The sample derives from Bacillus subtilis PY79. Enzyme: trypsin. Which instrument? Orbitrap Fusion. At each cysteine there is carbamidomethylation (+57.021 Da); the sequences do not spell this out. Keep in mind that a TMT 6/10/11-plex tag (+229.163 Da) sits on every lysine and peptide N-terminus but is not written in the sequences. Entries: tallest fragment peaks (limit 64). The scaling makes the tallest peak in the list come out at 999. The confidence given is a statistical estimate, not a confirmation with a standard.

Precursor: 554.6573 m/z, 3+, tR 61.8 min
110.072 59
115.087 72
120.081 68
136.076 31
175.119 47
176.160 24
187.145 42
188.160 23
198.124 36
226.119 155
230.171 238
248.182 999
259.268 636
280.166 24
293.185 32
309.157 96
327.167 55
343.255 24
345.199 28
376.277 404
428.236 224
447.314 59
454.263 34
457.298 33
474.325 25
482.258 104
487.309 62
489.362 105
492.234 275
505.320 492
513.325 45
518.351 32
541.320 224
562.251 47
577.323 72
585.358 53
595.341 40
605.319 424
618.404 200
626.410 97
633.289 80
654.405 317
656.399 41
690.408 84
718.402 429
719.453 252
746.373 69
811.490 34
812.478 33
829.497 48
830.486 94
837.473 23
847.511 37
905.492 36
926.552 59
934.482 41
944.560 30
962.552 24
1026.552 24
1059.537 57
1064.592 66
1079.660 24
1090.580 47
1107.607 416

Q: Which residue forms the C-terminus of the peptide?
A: Lysine, i.e. K.

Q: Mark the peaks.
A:
  376.277 y1
  505.320 y2
  618.404 y3
  719.453 y4
  847.511 y5
  944.560 y6
  492.234 b2
  605.319 b3
  718.402 b4
  487.309 y2-H2O
  829.497 y5-H2O
  830.486 y5-NH3
  926.552 y6-H2O
  428.236 b2-CH4SO
  541.320 b3-CH4SO
  654.405 b4-CH4SO
  1026.552 b7-H2O
  577.323 a3
  690.408 a4
  309.157 int. PQT-H2O
  327.167 int. PQT
  230.171 intact tag

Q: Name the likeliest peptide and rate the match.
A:
#1 M(ox)DLLPQTIEK, probability 99%